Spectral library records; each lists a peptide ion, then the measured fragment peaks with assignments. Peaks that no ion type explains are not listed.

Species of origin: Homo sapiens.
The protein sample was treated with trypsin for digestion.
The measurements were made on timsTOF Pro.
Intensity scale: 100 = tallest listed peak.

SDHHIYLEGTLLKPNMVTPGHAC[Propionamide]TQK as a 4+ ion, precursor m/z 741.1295
m/z = 275.17 y = 21 id = y2
m/z = 298.18 y = 26 id = int VTP
m/z = 343.15 y = 34 id = int PNM
m/z = 449.19 y = 31 id = a4
m/z = 477.18 y = 36 id = b4
m/z = 507.25 y = 52 id = y9^2
m/z = 550.26 y = 43 id = y4
m/z = 590.27 y = 37 id = b5
m/z = 621.31 y = 21 id = y5
m/z = 690.36 y = 44 id = b12^2
m/z = 690.61 y = 45 id = y24^4
m/z = 727.85 y = 38 id = y13^2
m/z = 753.33 y = 61 id = b6
m/z = 815.38 y = 27 id = y7
m/z = 866.40 y = 22 id = b7
m/z = 912.43 y = 100 id = y8
m/z = 974.99 y = 26 id = b17^2
m/z = 995.46 y = 28 id = b8
Probability correct: 99%

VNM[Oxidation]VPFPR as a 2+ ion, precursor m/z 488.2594
m/z = 245.13 y = 3 id = int PF
m/z = 255.14 y = 4 id = y2-NH3
m/z = 272.17 y = 5 id = y2
m/z = 297.16 y = 1 id = b3-CH4SO
m/z = 344.12 y = 2 id = b3-NH3
m/z = 344.16 y = 1 id = int M[Oxidation]VP
m/z = 361.15 y = 10 id = b3
m/z = 419.24 y = 3 id = y3
m/z = 499.27 y = 3 id = y4-NH3
m/z = 516.29 y = 100 id = y4
m/z = 615.36 y = 33 id = y5
m/z = 698.40 y = 18 id = y6-CH4SO
m/z = 762.40 y = 12 id = y6
m/z = 812.45 y = 8 id = y7-CH4SO
m/z = 876.44 y = 14 id = y7
Probability correct: 99%

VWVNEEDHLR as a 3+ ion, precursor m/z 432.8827
m/z = 286.16 y = 5 id = b2
m/z = 288.20 y = 9 id = y2
m/z = 390.68 y = 12 id = y6-H2O^2
m/z = 408.24 y = 5 id = y3-NH3
m/z = 425.26 y = 32 id = y3
m/z = 448.21 y = 5 id = y7-NH3^2
m/z = 456.72 y = 5 id = y7^2
m/z = 488.16 y = 8 id = int NEED
m/z = 506.25 y = 5 id = y8^2
m/z = 540.29 y = 32 id = y4
m/z = 651.32 y = 4 id = y5-H2O
m/z = 652.31 y = 6 id = y5-NH3
m/z = 669.33 y = 58 id = y5
m/z = 780.37 y = 17 id = y6-H2O
m/z = 798.38 y = 47 id = y6
m/z = 894.39 y = 5 id = y7-H2O
m/z = 895.39 y = 28 id = y7-NH3
m/z = 912.41 y = 100 id = y7
m/z = 994.46 y = 8 id = y8-NH3
m/z = 1011.48 y = 26 id = y8
Probability correct: 99%